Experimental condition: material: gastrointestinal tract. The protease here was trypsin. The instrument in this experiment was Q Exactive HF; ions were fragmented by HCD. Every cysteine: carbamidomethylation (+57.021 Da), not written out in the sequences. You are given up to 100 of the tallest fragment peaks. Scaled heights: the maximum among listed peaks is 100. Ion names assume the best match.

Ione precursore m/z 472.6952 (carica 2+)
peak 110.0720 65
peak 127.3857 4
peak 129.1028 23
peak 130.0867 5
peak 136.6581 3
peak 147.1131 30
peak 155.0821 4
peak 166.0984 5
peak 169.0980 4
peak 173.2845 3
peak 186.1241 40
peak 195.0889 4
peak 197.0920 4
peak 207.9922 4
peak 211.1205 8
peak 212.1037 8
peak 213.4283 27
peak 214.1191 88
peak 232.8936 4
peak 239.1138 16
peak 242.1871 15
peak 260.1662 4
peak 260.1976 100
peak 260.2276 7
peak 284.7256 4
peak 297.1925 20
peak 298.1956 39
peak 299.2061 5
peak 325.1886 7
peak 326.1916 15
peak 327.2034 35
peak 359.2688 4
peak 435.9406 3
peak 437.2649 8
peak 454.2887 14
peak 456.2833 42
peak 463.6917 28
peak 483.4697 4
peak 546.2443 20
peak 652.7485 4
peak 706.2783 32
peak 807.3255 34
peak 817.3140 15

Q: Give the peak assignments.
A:
546.2443 → y4
706.2783 → y5
807.3255 → y6
239.1138 → b2
211.1205 → a2
463.6917 → p-18^2+
110.0720 → imm(H)

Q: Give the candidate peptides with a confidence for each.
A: {"HTCPNCR": "90%"}

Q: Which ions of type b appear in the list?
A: b2.

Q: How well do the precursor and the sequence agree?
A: The deviation from the calculated m/z of 472.6949 is +0.6 ppm.

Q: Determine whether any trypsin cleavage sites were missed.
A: No, none.